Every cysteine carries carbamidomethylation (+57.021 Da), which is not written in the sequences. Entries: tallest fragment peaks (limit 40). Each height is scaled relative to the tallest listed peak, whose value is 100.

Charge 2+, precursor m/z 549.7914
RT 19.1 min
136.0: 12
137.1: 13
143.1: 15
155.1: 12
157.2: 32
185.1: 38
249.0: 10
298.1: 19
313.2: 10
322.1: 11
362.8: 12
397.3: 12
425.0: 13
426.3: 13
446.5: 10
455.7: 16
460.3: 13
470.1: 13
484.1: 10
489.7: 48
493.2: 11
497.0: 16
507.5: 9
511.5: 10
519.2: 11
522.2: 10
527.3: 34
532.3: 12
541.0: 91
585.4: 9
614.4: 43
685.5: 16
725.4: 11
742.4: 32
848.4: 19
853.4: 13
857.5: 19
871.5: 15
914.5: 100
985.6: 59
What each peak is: 313.2 [y2 +QR[Label:13C(6)15N(4)]] | 426.3 [y3 +L] | 527.3 [y4 +T] | 614.4 [y5 +S] | 742.4 [y6 +Q] | 857.5 [y7 +D] | 914.5 [y8 +G] | 985.6 [y9 +A] | 725.4 [y6-NH3] | 157.2 [a2] | 185.1 [y1 or b2] | 541.0 [precursor-H2O^2+]
Call: IAGDQSTLQR[Label:13C(6)15N(4)]
Confidence: confident, 99%
Close rivals: none found
Precursor mass error: -2.0 ppm
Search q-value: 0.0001
Order not shown by the fragments: Q9-R10

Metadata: The origin of the sample is Homo sapiens. Proteins were digested with trypsin. The peptide ions were fragmented by HCD; the mass spectrometer was Orbitrap Ascend. The fragment scans are low resolution (about ±0.5 m/z).